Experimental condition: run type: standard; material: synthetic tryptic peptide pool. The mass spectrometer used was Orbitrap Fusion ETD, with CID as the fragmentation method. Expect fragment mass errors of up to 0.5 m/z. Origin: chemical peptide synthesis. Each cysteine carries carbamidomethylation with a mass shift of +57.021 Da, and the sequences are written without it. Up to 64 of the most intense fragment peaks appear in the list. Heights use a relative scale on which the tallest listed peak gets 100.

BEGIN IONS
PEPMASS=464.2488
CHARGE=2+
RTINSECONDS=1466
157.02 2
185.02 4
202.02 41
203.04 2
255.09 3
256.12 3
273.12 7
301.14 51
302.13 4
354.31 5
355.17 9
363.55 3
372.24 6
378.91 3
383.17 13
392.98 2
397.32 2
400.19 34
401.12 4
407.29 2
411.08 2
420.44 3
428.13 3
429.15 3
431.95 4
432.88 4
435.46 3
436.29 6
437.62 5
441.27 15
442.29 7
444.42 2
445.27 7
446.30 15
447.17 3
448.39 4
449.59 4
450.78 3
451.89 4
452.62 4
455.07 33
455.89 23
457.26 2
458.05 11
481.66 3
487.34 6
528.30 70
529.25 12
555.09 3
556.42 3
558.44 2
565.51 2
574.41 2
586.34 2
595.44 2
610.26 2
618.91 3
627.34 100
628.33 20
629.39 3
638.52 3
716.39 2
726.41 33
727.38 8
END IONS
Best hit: SNVVSSVVH (secure)
Modifications: none
Molecular formula: C39H66N12O14
Calculated mass: 926.4821 Da
Share of listed intensity explained: 70%
Peptide ends: one end was not made by the enzyme
Stretches of unproven order: S1-N2, V8-H9
Annotated peaks:
| m/z | ion |
|---|---|
| 185.02 | b2-NH3 |
| 202.02 | b2 |
| 255.09 | y2 |
| 273.12 | a3 |
| 301.14 | b3 |
| 354.31 | y3 |
| 383.17 | b4-NH3 |
| 400.19 | b4 |
| 401.12 | b4 iso1 |
| 441.27 | y4 |
| 455.07 | precursor-H2O++ |
| 487.34 | b5 |
| 528.30 | y5 |
| 529.25 | y5 iso1 |
| 627.34 | y6 |
| 628.33 | y6 iso1 |
| 726.41 | y7 |
| 727.38 | y7 iso1 |